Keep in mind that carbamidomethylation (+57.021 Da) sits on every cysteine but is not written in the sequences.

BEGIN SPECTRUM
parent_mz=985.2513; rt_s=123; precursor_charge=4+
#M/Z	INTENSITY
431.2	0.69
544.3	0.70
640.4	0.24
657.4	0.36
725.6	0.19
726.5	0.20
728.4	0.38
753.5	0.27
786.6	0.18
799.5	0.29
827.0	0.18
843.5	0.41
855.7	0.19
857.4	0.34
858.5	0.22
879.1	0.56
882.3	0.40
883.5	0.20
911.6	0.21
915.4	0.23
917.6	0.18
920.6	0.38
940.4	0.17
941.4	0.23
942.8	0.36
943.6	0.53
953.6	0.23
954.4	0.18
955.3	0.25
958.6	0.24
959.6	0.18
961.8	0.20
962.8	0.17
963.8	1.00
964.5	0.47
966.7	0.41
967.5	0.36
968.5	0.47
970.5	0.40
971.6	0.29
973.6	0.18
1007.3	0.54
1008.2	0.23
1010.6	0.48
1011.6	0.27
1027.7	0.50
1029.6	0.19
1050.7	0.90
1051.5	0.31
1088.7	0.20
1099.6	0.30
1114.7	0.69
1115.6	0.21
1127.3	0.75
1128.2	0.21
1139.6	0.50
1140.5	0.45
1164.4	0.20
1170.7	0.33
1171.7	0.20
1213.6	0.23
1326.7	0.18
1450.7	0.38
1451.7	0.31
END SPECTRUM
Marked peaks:
ion	m/z
y3	431.2
y4	544.3
y5	657.4
y6	728.4
y7	857.4
y8	970.5
y9	1099.6
y10	1170.7
y15²⁺	843.5
y16²⁺	879.1
y19²⁺	1007.3
y20²⁺	1050.7
y21²⁺	1114.7
b7	640.4
b8	753.5
b10	1010.6
b11	1139.6
b14	1450.7
b15²⁺	799.5
b18²⁺	963.8
b20²⁺	1027.7
b22²⁺	1127.3
y8-NH3	953.6
y7 isotope	858.5
y8 isotope	971.6
b10 isotope	1011.6
b11 isotope	1140.5
y10 isotope	1171.7
b14 isotope	1451.7
Interpretation: ISGVLGLLEQEPDVFLQSGAQADDGEVAEIEALIQQR
Conf.: 99%
PTMs: none; Formula: C171H277N45O61; Error: -5.0 ppm; Bond coverage: 20 of 36; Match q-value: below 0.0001

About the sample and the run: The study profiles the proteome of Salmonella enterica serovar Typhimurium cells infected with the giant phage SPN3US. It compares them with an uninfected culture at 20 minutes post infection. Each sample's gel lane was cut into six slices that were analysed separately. Enzyme used for proteolysis: trypsin. Measurements were performed with LTQ Orbitrap Velos as the instrument. Fragment m/z values are accurate only to about 0.5.